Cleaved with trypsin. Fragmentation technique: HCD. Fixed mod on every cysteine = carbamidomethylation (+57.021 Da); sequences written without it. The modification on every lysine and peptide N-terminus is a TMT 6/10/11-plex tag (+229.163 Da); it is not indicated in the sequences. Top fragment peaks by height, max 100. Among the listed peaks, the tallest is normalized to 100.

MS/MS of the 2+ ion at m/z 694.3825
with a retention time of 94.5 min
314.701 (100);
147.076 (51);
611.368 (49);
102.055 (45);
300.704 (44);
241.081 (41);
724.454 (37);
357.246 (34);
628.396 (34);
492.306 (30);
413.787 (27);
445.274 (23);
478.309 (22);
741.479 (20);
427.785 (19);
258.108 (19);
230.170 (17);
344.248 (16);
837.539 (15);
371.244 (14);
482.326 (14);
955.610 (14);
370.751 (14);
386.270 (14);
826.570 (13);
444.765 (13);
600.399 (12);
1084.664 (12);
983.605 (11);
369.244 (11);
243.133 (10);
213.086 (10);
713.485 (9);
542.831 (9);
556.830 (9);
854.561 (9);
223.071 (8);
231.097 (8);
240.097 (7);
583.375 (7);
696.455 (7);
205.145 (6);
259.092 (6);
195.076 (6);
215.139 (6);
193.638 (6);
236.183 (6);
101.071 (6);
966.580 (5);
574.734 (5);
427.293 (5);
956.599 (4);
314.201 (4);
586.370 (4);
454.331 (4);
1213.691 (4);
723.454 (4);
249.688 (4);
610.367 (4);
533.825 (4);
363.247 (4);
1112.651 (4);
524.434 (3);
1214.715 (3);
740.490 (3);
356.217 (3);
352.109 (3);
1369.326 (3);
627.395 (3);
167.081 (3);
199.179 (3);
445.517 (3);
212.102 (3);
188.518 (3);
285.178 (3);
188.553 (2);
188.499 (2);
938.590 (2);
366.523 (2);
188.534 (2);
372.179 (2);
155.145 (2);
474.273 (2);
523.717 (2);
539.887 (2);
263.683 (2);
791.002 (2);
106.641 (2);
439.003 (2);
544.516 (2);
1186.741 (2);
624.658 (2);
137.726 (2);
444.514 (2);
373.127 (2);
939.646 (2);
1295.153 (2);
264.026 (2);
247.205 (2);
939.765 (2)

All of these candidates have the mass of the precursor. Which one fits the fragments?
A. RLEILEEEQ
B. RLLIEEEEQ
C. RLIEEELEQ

A - RLEILEEEQ. The b and y ions that match come to 11 for A, 8 for B and 6 for C.

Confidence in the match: 0.99
Fragment annotation:
m/z 101.071: Imm-Q
m/z 102.055: Imm-E
m/z 147.076: y1
m/z 230.170: whole tag
m/z 258.108: y2-H2O
m/z 259.092: y2-NH3
m/z 356.217: internal-LEI
m/z 371.244: b4^2+
m/z 372.179: internal-LEE
m/z 386.270: b1
m/z 427.785: b5^2+
m/z 482.326: b2-NH3
m/z 492.306: b6^2+
m/z 556.830: b7^2+
m/z 600.399: a3
m/z 611.368: b3-NH3
m/z 628.396: b3
m/z 713.485: a4
m/z 724.454: b4-NH3
m/z 741.479: b4
m/z 826.570: a5
m/z 837.539: b5-NH3
m/z 854.561: b5
m/z 955.610: a6
m/z 956.599: a6 isotope
m/z 966.580: b6-NH3
m/z 983.605: b6
m/z 1084.664: a7
m/z 1112.651: b7